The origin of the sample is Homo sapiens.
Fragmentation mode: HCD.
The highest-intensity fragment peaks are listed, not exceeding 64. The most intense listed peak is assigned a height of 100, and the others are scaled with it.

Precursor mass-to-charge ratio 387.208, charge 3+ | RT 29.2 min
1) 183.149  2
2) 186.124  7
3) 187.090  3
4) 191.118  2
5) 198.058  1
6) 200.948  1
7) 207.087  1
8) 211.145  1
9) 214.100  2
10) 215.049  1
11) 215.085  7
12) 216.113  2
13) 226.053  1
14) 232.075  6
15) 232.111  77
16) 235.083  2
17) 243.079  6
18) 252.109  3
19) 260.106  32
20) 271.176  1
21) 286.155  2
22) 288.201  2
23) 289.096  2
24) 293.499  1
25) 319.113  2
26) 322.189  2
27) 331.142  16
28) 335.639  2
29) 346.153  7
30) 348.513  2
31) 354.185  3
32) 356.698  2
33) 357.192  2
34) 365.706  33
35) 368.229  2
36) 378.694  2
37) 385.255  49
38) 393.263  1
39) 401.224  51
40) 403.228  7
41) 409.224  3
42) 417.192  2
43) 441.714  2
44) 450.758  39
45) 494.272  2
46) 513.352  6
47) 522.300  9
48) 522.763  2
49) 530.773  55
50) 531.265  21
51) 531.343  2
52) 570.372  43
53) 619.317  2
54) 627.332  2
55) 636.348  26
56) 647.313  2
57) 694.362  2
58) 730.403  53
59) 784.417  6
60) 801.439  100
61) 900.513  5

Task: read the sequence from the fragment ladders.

Converting the precursor at m/z 387.208 (3+) to neutral mass gives 1158.602 Da.

Series: y; read from: C-terminus; start: water plus a proton (19.018):
y2 288.201: +269.183 = a gap, perhaps L/I + R
y3 385.255: +97.054 = P
y4 513.352: +128.097 = K
y5 570.372: +57.020 = G
y6 730.403: +160.031 = C(+57.02)
y7 801.439: +71.036 = A
y8 900.513: +99.074 = V
Subtracting the last y ion from MH+: 259.10 = a gap, perhaps C(+57.02) + V, or M + Q

Reading, N- to C-terminus: [gap 259.10]VAC(+57.02)GKP[gap 269.183] (unresolved stretches are given as masses).

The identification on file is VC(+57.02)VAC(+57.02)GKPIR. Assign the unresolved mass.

259.10: VC(+57.02), 259.099 by calculation
269.183: IR, 269.185 by calculation
The whole peptide comes to 1158.600 Da, against 1158.602 measured.

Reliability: confident, 99%
What each peak is:
| m/z | ion |
|---|---|
| 288.20 | y2 |
| 385.26 | y3 |
| 513.35 | y4 |
| 570.37 | y5 |
| 730.40 | y6 |
| 365.71 | y6^2 |
| 801.44 | y7 |
| 401.22 | y7^2 |
| 900.51 | y8 |
| 450.76 | y8^2 |
| 530.77 | y9^2 |
| 354.19 | y9^3 |
| 260.11 | b2 |
| 271.18 | y2-NH3 |
| 368.23 | y3-NH3 |
| 357.19 | y6-NH3^2 |
| 784.42 | y7-NH3 |
| 232.11 | a2 |
| 183.15 | int PI-CO |
| 186.12 | int GK |
| 211.15 | int PI |
| 232.08 | int AC(+57.02) |
| 289.10 | int AC(+57.02)G |
| 331.14 | int C(+57.02)VA |
| 346.15 | int C(+57.02)GK |
| 417.19 | int AC(+57.02)GK |